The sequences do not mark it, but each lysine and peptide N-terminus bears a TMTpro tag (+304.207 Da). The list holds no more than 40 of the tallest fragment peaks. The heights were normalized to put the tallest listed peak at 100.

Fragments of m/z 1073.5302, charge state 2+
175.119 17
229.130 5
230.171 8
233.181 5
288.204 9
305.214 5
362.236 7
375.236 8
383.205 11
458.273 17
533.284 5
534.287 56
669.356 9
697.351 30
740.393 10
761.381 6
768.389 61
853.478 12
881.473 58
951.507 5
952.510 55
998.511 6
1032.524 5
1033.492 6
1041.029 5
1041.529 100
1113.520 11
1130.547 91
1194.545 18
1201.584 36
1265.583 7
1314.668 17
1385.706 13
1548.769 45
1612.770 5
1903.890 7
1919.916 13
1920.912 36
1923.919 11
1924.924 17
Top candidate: GGDYALAPGSQSSEM[Oxidation]SLR (prob. 0.95) / GGDYALAP[Oxidation]GSQSSEMSLR (prob. 0.05)
The doubt is over which residue is modified.
Molecular formula: C83[13C]7H145N23[15N]2O33S; Precursor mass error: +5.8 ppm; Backbone bonds with an ion: 9 of 17; Order not fixed by the main ion series: G2-D3, P8-M15
Fragment annotation (top candidate): 175.119 y(1)+, 288.204 y(2)+, 375.236 y(3)+, 1194.545 y(11)+, 1265.583 y(12)+, 1612.770 y(15)+, 362.236 b(1)+, 534.287 b(3)+, 697.351 b(4)+, 768.389 b(5)+, 881.473 b(6)+, 952.510 b(7)+, 458.273 y(4)-CH4SO+, 761.381 y(7)-CH4SO+, 1033.492 y(10)-CH4SO+, 1130.547 y(11)-CH4SO+, 1201.584 y(12)-CH4SO+, 1314.668 y(13)-CH4SO+, 1385.706 y(14)-CH4SO+, 1548.769 y(15)-CH4SO+, 669.356 a(4)+, 740.393 a(5)+, 853.478 a(6)+, 1041.529 p-CH4SO++, 305.214 intact tag

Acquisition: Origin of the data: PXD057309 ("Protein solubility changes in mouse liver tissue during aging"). Sample source (organism): Mus musculus. Sample conditions: run type: fraction series; material: liver; fraction: 22. Protease: trypsin. Spectra from Orbitrap Exploris 480, fragmentation method HCD.